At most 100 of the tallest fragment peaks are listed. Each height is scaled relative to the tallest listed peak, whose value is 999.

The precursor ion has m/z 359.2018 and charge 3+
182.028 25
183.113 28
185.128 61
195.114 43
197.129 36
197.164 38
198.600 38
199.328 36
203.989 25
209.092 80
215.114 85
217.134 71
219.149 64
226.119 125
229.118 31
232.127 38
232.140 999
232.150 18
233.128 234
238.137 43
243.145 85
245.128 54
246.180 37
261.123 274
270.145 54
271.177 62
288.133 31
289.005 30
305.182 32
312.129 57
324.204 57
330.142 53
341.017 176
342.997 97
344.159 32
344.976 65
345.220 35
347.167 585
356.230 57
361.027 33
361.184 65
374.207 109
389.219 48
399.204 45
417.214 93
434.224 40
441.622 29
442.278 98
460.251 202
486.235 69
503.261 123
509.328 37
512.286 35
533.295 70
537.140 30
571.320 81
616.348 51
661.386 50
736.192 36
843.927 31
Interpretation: NKPYLIDGR
How sure: 0.99
Modified residues: none
Theoretical neutral mass: 1074.5822 Da
Matched intensity: 57%
Cleavages seen: 5 of 8
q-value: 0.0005
From protein: Probable endolytic peptidoglycan transglycosylase RlpA (rlpA-2, Q8KA94)
Residues: 48-56
Measured neutral mass: 1074.584 Da
Stretches of unproven order: N1-K2, P3-Y4, G8-R9
Assigned peaks: {"y2-NH3": 215.114, "b2-NH3": 226.119, "ID internal": 229.118, "y2": 232.140, "PY-CO internal": 233.128, "b2": 243.145, "PY internal": 261.123, "y3-NH3": 330.142, "y3": 347.167, "PYL internal": 374.207, "KPY internal": 389.219, "y4": 460.251, "b4-NH3": 486.235, "b4": 503.261, "b5": 616.348}

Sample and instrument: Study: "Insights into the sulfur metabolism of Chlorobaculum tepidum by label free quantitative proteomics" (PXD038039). Source organism: Chlorobaculum tepidum TLS. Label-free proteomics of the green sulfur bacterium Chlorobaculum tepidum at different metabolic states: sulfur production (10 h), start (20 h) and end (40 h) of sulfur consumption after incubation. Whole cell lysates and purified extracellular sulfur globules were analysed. Experimental condition: material: extracellular sulfur globules; time: 20 hours post incubation. The peptides come from proteins digested with trypsin. Tandem mass spectra were obtained by HCD.